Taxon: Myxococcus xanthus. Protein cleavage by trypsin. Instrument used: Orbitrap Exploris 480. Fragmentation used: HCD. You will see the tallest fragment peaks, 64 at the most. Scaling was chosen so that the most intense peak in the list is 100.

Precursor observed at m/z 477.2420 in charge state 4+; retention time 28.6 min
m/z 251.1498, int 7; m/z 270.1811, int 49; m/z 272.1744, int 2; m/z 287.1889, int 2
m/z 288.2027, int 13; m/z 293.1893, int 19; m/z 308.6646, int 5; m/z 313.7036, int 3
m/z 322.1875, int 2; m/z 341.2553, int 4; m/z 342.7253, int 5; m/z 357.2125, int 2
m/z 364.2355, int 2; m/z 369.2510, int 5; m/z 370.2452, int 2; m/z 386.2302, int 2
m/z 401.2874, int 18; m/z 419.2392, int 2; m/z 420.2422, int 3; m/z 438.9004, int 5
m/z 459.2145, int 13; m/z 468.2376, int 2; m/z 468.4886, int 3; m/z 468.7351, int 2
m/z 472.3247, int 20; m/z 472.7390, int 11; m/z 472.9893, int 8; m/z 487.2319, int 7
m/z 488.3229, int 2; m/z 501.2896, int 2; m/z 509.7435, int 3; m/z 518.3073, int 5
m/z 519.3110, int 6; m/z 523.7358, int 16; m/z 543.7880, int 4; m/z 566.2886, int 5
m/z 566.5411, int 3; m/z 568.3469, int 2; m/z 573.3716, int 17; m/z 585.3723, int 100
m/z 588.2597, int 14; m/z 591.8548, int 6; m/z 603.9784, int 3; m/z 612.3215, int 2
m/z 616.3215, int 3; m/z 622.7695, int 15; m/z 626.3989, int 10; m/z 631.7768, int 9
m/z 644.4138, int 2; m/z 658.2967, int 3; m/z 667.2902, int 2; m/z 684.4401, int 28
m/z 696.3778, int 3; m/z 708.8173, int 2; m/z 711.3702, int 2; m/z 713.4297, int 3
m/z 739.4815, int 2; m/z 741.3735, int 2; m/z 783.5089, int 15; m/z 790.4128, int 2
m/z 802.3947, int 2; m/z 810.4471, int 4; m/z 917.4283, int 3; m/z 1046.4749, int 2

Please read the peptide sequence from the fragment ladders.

The precursor's neutral mass is 1904.939 Da, given m/z 477.2420 and charge 4+.

Take water plus a proton (19.018) as the start and read the y series from the C-terminus:
y2 288.2027: +269.1849 = possibly L/I + R (order not shown)
y3 401.2874: +113.0847 = L/I
y4 472.3247: +71.0373 = A
y5 573.3716: +101.0469 = T
y6 644.4138: +71.0422 = A
Gap from the last y ion to MH+: 1261.53 = an unread stretch

b ions: N-terminus first, starting mass one proton (1.007):
b2 251.1498: +250.1425 = possibly H + L/I (order not shown)
b3 364.2355: +113.0857 = L/I
b4 501.2896: +137.0541 = H
b5 616.3215: +115.0319 = D
b6 802.3947: +186.0732 = W
b7 917.4283: +115.0336 = D
b8 1046.4749: +129.0466 = E

From b 1046.4749, y 644.4138 and the neutral mass: 216.06 = possibly D + T, or E + S (order not shown)

What the steps support is <gap 250.1425>LHDWDE<gap 216.06>ATAL<gap 269.1849>; they leave the rest open. I and L are not distinguished.

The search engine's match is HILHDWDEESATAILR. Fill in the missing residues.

250.1425 Da is HI, whose residues add up to 250.143.
216.06 Da is ES, whose residues add up to 216.075.
269.1849 Da is LR, whose residues add up to 269.185.
Its calculated mass is 1904.938 Da, and the precursor gives 1904.939.

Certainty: secure, 99%
Explained peaks: 288.2027: y2, 401.2874: y3, 472.3247: y4, 573.3716: y5, 287.1889: y5++, 644.4138: y6, 251.1498: b2, 364.2355: b3, 501.2896: b4, 616.3215: b5, 308.6646: b5++, 802.3947: b6, 917.4283: b7, 459.2145: b7++, 1046.4749: b8, 523.7358: b8++, 588.2597: b9++, 631.7768: b10++, 667.2902: b11++, 626.3989: y6-H2O, 313.7036: y6-H2O++, 713.4297: y7-H2O, 622.7695: b10-H2O++, 658.2967: b11-H2O++, 708.8173: b12-H2O++, 472.7390: prec-H2O++++, 472.9893: prec-NH3++++, 357.2125: internal ATAI
Another precursor seems to contribute: GLVVPSLLR [z=2] - 270.1811: b3, 369.2510: b4, 488.3229: y4, 585.3723: y5, 684.4401: y6, 783.5089: y7